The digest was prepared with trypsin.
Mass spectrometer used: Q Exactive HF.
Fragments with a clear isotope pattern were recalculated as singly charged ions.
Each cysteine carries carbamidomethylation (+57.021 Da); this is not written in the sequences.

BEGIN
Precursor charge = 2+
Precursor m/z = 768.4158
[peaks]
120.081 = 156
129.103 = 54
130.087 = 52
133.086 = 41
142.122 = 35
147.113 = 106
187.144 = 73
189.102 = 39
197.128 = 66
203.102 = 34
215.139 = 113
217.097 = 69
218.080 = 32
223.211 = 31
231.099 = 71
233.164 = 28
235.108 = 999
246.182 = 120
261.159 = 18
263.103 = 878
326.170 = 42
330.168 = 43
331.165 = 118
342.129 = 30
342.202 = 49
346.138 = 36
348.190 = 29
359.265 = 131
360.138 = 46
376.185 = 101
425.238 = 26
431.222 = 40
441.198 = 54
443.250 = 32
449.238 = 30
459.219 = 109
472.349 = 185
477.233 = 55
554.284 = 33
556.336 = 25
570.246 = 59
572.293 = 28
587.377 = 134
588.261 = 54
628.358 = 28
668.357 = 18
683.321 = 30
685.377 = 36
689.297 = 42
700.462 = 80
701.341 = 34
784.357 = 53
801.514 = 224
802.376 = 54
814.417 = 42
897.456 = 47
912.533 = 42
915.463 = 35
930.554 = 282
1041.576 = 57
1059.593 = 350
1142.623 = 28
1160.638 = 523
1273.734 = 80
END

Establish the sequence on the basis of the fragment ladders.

The precursor, m/z 768.4158 with charge state 2+, has neutral mass 1534.817 Da.

Reading the y ions from the C-terminus, with water plus a proton (19.018) as the start:
y1 147.113: +128.095 = K
y2 246.182: +99.069 = V
y3 359.265: +113.083 = L/I
y4 472.349: +113.084 = L/I
y5 587.377: +115.028 = D
y6 700.462: +113.085 = L/I
y7 801.514: +101.052 = T
y8 930.554: +129.040 = E
y9 1059.593: +129.039 = E
y10 1160.638: +101.045 = T
y11 1273.734: +113.096 = L/I
Intact peptide (MH+) less the final y ion: 262.09 = a gap that fits D + F, or M + M (order open)

b series, N-terminal residue first, counted from a proton (1.007):
b2 263.103: +262.096 = a gap that fits D + F, or M + M (order open)
b3 376.185: +113.082 = L/I
b4 477.233: +101.048 = T

Reading, N- to C-terminus: {262.096}LTEETLDLLVK (unresolved stretches are given as masses). L stands for leucine or isoleucine, which have the same mass.

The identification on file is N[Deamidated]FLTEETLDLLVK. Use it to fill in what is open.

262.096 = N[Deamidated]F (calculated 262.095)
The whole peptide comes to 1534.813 Da, against 1534.817 measured.

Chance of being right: 99%
Assignments:
mz,ion
235.108,a2
263.103,b2
1160.638,y10
1059.593,y9
930.554,y8
801.514,y7
472.349,y4
120.081,imm(F)
587.377,y5
359.265,y3
246.182,y2
215.139,int. LT
147.113,y1
376.185,b3
700.462,y6
1273.734,y11
187.144,int. LT-CO
231.099,int. TE
197.128,int. LT-H2O
1041.576,y9-H2O
477.233,b4
588.261,b5-H2O
129.103,y1-H2O
130.087,y1-NH3
342.202,int. LDL
360.138,int. TEE
330.168,int. TLD
912.533,y8-H2O
203.102,int. TE-CO
443.250,int. TLDL
342.129,int. TEE-H2O
449.238,a4
348.190,a3
628.358,y11-H2O^2
1142.623,y10-H2O
233.164,int. FL-CO
261.159,int. FL